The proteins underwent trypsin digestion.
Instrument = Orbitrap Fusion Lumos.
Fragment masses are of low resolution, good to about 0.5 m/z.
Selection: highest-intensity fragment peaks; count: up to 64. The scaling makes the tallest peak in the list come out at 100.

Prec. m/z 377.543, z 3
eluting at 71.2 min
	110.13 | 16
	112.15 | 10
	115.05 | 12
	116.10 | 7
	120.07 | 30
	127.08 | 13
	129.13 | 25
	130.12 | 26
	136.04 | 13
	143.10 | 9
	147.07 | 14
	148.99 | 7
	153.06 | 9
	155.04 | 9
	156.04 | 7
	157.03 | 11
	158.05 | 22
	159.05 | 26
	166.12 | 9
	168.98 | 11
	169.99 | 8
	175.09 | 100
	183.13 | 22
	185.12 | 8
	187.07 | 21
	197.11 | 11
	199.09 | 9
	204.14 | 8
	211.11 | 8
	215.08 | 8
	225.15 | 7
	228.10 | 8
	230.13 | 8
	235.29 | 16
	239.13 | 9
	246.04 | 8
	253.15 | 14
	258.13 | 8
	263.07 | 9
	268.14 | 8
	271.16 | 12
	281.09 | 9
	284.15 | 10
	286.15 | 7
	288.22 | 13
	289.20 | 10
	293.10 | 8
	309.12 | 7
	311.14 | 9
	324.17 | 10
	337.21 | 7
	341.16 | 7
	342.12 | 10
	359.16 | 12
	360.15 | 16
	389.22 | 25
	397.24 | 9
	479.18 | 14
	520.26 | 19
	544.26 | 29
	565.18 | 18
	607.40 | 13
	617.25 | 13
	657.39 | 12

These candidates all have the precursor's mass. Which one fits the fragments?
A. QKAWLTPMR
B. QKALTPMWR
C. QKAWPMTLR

C.

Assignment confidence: 0.99
Explained peaks: 129.13 b2²⁺ | 158.05 y1-NH3 | 159.05 immonium W | 175.09 y1 | 239.13 b2-H2O | 271.16 y2-NH3 | 288.22 y2 | 309.12 y5²⁺ | 311.14 b3-NH3 | 389.22 y3 | 520.26 y4 | 617.25 y5